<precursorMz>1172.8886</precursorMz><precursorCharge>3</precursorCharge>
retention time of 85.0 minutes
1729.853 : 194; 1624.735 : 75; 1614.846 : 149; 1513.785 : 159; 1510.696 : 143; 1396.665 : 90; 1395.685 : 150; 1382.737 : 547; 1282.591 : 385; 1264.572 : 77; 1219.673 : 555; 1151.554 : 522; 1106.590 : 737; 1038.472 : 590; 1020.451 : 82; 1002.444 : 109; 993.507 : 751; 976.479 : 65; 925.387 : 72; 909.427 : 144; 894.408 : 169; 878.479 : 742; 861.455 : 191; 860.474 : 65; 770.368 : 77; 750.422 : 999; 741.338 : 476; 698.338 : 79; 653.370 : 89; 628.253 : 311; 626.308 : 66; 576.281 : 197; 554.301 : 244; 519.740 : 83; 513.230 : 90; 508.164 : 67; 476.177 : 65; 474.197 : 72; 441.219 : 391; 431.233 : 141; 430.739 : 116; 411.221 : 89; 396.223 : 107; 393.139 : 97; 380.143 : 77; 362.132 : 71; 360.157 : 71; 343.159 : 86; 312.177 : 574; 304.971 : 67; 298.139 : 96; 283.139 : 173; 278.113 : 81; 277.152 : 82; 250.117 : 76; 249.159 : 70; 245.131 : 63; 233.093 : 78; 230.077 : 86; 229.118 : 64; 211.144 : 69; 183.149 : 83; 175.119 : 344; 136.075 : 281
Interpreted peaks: 175.119 y1, 312.177 y2, 441.219 y3, 554.301 y4, 653.370 y5, 750.422 y6, 878.479 y7, 993.507 y8, 1106.590 y9, 1219.673 y10, 1382.737 y11, 1513.785 y12, 1729.853 y14, 211.144 b2, 396.223 b4, 626.308 b6, 741.338 b7, 909.427 b9, 1038.472 b10, 1151.554 b11, 1282.591 b12, 1395.685 b13, 1510.696 b14, 1624.735 b15, 860.474 y7-H2O, 861.455 y7-NH3, 430.739 y7-H2O++, 431.233 y7-NH3++, 976.479 y8-NH3, 1020.451 b10-H2O, 1264.572 b12-H2O, 183.149 a2, 229.118 LD internal, 230.077 DN internal, 233.093 TM internal, 245.131 LM internal, 249.159 YL-CO internal, 250.117 NY-CO internal, 277.152 YL internal, 278.113 NY internal, 298.139 PAE internal, 343.159 LDN internal, 360.157 MLD internal, 362.132 YDT-H2O internal, 380.143 YDT internal, 393.139 DNY internal, 411.221 PAEL internal, 474.197 MLDN internal, 508.164 DNYD internal, 136.075 imm(Y)
Plausible peptides:
1. PLGQTEDPAELMLDNYDTMYLLDQPVIEHR - possible
2. LPGQTEDPAELMLDNYDTMYLLDQPVIEHR - unlikely
Two adjacent residues could be the other way round.
Observed mass: 3515.644 Da

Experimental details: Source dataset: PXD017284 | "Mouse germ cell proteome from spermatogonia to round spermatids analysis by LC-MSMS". organism=Mus musculus. Recorded for this sample: material: male germ cells; fraction: fraction 1. enzyme=trypsin. The fragmentation method was HCD, and the measurements were made on Q Exactive HF.